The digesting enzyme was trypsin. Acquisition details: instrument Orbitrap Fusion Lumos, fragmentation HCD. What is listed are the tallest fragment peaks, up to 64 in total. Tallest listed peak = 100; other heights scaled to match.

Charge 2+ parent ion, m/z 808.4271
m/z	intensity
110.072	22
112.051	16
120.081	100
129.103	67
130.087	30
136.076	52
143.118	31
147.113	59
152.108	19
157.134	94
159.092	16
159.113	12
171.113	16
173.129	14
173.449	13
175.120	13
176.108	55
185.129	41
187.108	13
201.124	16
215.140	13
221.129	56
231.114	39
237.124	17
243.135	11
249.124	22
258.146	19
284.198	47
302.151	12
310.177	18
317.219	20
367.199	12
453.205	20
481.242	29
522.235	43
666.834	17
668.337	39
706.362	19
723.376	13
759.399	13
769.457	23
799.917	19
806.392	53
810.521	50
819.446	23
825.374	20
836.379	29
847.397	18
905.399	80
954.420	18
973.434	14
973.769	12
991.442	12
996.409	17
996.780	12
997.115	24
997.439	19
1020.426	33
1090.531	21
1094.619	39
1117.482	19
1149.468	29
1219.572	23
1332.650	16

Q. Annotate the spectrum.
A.
mz,ion
147.113,y_1+
522.235,y_4+
847.397,y_7+
1090.531,y_9+
1219.572,y_10+
1332.650,y_11+
666.834,y_11++
723.376,y_12++
171.113,b_2+
284.198,b_3+
769.457,b_7+
1094.619,b_10+
129.103,y_1-H2O+
130.087,y_1-NH3+
258.146,y_2-NH3+
143.118,a_2+
799.917,p-NH3++

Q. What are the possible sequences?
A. GLIIESRPLDC(cam)SQK (prob. 0.99)

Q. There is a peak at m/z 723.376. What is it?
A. The peak at m/z 723.376 is assigned to y_12++, which represents the last 12 residues (IIESRPLDCSQK), charge 2+.

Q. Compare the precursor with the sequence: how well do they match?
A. The calculated value is m/z 808.4272, and the resulting error is -0.2 ppm.

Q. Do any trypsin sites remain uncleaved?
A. Zero.

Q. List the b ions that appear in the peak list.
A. b2, b3, b7 and b10.